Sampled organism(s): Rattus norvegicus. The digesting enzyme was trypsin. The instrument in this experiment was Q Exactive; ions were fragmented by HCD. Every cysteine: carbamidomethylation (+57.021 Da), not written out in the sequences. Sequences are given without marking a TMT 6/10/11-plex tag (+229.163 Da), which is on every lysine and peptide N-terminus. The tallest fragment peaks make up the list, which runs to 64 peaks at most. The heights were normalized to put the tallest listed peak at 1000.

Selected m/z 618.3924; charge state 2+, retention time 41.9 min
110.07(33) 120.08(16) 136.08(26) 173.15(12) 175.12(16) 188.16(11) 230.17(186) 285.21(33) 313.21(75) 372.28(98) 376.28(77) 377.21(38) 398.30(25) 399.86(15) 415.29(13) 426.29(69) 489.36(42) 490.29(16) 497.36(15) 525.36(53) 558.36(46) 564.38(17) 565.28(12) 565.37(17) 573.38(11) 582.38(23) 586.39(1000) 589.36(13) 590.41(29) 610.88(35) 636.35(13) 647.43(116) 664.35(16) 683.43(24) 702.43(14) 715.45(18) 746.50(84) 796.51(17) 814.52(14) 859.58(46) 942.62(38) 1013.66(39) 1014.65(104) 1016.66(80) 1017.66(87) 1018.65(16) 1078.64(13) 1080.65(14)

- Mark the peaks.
  230.17 intact tag, 376.28 y(1), 377.21 b(1), 426.29 b(2)-64, 489.36 y(2), 490.29 b(2), 525.36 b(3)-64, 573.38 y(3)-17, 582.38 b(4)-64, 586.39 prec-64^2+, 589.36 b(3), 590.41 y(3), 647.43 y(4), 683.43 b(5)-64, 746.50 y(5), 796.51 b(6)-64, 859.58 y(6)

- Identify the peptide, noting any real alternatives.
    M(+15.99)IVGTLK (99%)

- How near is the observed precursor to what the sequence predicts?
  Calculation gives m/z 618.3935, hence an error of -1.8 ppm.

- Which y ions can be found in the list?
  y1, y2, y3, y4, y5 and y6.